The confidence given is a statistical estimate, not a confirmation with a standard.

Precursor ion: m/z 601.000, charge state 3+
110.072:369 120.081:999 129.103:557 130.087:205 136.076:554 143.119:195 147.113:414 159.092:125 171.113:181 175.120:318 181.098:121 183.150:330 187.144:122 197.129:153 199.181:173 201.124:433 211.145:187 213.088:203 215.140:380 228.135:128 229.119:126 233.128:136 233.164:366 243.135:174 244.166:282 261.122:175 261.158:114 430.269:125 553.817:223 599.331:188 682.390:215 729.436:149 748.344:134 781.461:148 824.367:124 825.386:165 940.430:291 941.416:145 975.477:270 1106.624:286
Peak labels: 147.113 -> y1+ +K | 244.166 -> y2+ +P | 682.390 -> y6+ | 781.461 -> y7+ +V | 1106.624 -> y10+ +PDL | 553.817 -> y10++ | 129.103 -> y1-H2O+ | 130.087 -> y1-NH3+ | 110.072 -> imm(H)
Sequences that fit: {"QGPTTPLPDLVTIHSPK": "90%"}
Formula: C81H133N21O25 | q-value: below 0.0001

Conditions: enzyme=trypsin. The fragments were produced by HCD.